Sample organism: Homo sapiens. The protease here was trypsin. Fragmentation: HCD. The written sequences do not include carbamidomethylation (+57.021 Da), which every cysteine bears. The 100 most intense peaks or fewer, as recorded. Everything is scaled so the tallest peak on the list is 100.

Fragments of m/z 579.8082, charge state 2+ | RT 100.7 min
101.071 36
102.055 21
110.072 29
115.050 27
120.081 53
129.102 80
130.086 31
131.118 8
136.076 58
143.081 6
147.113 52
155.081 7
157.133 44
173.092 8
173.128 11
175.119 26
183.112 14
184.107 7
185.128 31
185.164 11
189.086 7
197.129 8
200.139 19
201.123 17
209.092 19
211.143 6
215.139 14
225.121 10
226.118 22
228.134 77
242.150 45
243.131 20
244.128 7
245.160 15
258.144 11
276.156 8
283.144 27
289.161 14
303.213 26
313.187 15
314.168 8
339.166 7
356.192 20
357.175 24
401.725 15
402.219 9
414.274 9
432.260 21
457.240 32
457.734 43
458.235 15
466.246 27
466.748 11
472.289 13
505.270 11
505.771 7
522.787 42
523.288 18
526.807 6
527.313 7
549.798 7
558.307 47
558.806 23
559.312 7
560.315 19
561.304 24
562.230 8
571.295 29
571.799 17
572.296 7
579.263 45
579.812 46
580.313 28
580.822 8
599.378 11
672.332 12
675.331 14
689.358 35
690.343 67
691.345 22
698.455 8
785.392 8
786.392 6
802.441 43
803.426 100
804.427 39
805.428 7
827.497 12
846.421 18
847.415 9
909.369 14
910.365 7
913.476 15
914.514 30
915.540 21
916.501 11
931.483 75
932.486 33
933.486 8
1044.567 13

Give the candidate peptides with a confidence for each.
(+43.01)-ALQLEEERK
Chance of being right: 0.99

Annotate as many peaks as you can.
147.113  y(1) +K
303.213  y(2) +R
432.260  y(3) +E
561.304  y(4) +E
690.343  y(5) +E
803.426  y(6) +L
402.219  y(6)^2
931.483  y(7) +Q
466.246  y(7)^2
1044.567  y(8) +L
522.787  y(8)^2
115.050  b(1) +(+43.01)-A
228.134  b(2) +L
356.192  b(3) +Q
129.102  y(1)-18
130.086  y(1)-17
672.332  y(5)-18
913.476  y(7)-18
457.240  y(7)-18^2
457.734  y(7)-17^2
339.166  b(3)-17
200.139  a(2)
571.295  prec-17^2
579.812  prec^2
101.071  Q immonium
102.055  E immonium
458.235  y(7)-17^2 13C
466.748  y(7)^2 13C
523.288  y(8)^2 13C
571.799  prec-17^2 13C
572.296  prec-17^2 13C2
580.313  prec^2 13C
691.345  y(5) 13C
804.427  y(6) 13C
805.428  y(6) 13C2
932.486  y(7) 13C
933.486  y(7) 13C2